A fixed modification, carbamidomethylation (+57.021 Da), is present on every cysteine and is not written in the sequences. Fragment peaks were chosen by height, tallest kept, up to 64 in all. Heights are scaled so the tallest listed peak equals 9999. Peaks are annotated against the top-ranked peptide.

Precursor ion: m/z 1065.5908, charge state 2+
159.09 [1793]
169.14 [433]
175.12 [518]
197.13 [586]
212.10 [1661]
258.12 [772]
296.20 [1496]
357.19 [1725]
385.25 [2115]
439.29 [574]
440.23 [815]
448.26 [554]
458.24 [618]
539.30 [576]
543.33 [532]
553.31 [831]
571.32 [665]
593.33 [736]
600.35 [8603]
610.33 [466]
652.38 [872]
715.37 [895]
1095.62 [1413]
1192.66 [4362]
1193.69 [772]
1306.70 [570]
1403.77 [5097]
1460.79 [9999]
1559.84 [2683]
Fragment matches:
* 159.09 = W immonium
* 175.12 = y1
* 197.13 = b2-H2O
* 212.10 = int PN
* 258.12 = int AW
* 296.20 = b3-H2O
* 357.19 = int VAW
* 385.25 = b4
* 440.23 = int WVGP
* 458.24 = int TVAW
* 539.30 = y11-H2O++
* 543.33 = a5
* 553.31 = b5-H2O
* 571.32 = b5
* 593.33 = int PPLAVD
* 600.35 = y6
* 652.38 = b6-H2O
* 715.37 = y7
* 1095.62 = y11
* 1192.66 = y12
* 1306.70 = y13
* 1403.77 = y14
* 1460.79 = y15
* 1559.84 = y16
Candidate: LTVAWVGPNPPLAVDPTGAVR (99%)
Chemical formula: C98H156N26O27
Calculated monoisotopic mass: 2129.1633 Da
Cleavages seen: 10 of 20
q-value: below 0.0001

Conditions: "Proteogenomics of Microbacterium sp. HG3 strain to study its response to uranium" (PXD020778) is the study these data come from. Sample source (organism): Microbacterium sp. The sample: strain: HG3. Proteins were subjected to digestion with trypsin. Instrument for these spectra: Q Exactive HF.